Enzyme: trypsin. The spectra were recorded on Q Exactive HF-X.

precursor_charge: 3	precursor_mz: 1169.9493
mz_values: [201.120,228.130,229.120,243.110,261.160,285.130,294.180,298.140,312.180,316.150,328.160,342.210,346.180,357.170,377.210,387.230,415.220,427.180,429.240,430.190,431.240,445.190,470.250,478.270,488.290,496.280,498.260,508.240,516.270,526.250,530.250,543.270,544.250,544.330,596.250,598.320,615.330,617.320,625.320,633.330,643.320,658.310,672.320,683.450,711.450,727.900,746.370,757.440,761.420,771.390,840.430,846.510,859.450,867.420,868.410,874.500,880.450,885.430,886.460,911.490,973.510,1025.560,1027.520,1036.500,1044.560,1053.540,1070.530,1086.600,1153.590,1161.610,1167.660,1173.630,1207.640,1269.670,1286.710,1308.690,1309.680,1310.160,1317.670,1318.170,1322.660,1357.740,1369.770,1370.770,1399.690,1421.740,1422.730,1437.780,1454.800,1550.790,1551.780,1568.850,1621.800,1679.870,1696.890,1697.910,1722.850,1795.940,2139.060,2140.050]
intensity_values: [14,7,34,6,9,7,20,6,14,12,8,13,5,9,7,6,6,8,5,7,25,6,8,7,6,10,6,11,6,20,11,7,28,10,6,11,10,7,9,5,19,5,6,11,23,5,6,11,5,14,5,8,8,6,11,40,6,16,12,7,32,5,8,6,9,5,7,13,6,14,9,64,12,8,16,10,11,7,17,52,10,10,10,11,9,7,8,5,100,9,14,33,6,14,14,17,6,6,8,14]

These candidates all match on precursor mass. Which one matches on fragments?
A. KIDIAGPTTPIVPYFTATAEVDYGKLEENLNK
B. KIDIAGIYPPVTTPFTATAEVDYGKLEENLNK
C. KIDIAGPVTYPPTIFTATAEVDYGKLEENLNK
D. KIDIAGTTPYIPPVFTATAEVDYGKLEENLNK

It's B: KIDIAGIYPPVTTPFTATAEVDYGKLEENLNK. Ion types: b and y; matched: 12 for A, 18 for B, 12 for C and 13 for D.

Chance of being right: 99%
Peak identities:
261.160: y2
429.240: b8-NH3^2+
488.290: y4
617.320: y5
683.450: a7
711.450: b7
746.370: y6
846.510: a8
859.450: y7
874.500: b8
1044.560: y9
1167.660: b11
1207.640: y10
1317.670: y24^2+
1322.660: y11
1369.770: b13
1370.770: b13 isotope
1421.740: y12
1550.790: y13
1551.780: y13 isotope
1621.800: y14
1697.910: b16-NH3
1722.850: y15
2139.060: y19
2140.050: y19 isotope